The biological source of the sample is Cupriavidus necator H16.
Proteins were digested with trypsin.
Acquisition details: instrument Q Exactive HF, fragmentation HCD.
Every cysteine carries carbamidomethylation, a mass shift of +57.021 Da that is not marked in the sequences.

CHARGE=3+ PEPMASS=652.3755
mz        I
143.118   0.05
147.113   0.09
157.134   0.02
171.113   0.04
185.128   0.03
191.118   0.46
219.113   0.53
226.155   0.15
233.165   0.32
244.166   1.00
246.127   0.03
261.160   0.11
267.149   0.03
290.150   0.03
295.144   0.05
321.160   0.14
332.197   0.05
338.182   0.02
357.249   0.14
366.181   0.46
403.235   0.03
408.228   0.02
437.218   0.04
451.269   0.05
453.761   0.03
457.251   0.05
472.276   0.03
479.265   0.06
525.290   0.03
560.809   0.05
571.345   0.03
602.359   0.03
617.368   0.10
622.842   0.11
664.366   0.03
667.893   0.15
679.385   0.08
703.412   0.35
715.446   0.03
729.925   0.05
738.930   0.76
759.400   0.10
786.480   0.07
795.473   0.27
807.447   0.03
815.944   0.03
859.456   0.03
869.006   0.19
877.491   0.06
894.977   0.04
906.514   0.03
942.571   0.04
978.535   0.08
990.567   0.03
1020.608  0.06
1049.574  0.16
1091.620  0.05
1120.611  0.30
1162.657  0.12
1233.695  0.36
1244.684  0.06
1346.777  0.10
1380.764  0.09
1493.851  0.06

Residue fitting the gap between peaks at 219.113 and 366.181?
The gap amounts to 147.068; the matching residue is phenylalanine (F) at residue mass 147.068.

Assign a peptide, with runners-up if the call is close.
AFFIAATGRPGPVVVDIPK (0.99)

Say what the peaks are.
147.113  y1
157.134  int. IA-28
185.128  int. IA
191.118  a2
219.113  b2
226.155  y2-18
233.165  int. FI-28
244.166  y2
261.160  int. FI
267.149  int. FF-28
295.144  int. FF
332.197  int. FIA
338.182  a3
357.249  y3
366.181  b3
403.235  int. FIAA
408.228  int. FFI
451.269  a4
472.276  y4
479.265  b4
571.345  y5
617.368  y12(2+)
667.893  y13(2+)
703.412  y14(2+)
729.925  y15-18(2+)
738.930  y15(2+)
795.473  y16(2+)
869.006  y17(2+)
1020.608  y10

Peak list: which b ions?
b2, b3 and b4.

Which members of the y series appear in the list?
y1, y2, y3, y4, y5, y10, y12, y13, y14, y15, y16 and y17.

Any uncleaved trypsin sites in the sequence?
None.

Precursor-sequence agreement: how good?
Since the calculated m/z is 652.3753, the error works out to +0.3 ppm.